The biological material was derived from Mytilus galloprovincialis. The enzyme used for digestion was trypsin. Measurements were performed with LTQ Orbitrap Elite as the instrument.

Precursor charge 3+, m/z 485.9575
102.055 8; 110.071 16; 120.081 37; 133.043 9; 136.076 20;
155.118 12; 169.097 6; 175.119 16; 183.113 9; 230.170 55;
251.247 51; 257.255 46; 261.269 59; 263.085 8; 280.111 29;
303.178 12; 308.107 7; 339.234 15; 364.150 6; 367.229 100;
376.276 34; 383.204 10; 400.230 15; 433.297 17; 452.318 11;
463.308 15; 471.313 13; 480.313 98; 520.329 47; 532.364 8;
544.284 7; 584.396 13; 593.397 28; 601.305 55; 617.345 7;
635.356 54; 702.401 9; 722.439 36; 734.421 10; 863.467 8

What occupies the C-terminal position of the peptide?
K, that is, lysine.

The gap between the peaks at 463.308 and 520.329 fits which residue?
The difference is 57.021, which corresponds to glycine (G), residue mass 57.021.

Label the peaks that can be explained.
imm. E at 102.055; imm. H at 110.071; cleaved tag at 230.170; a1+ at 339.234; b1+ at 367.229; y1+ at 376.276; a2+ at 452.318; y2+ at 463.308; b2+ at 480.313; y3+ at 520.329; b3+ at 593.397; y4-H2O+ at 617.345; y4+ at 635.356; b4+ at 722.439; y5+ at 734.421; y6+ at 863.467

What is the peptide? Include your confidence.
(+229.16)-HLIEVDGSK(+229.16)
Confidence in the match: 99%

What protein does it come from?
Sperm-associated antigen 1 (MGAL_10B075671, A0A8B6DFC3), residues 666 to 674.

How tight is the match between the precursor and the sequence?
Calculated m/z: 485.9572; error: +0.5 ppm.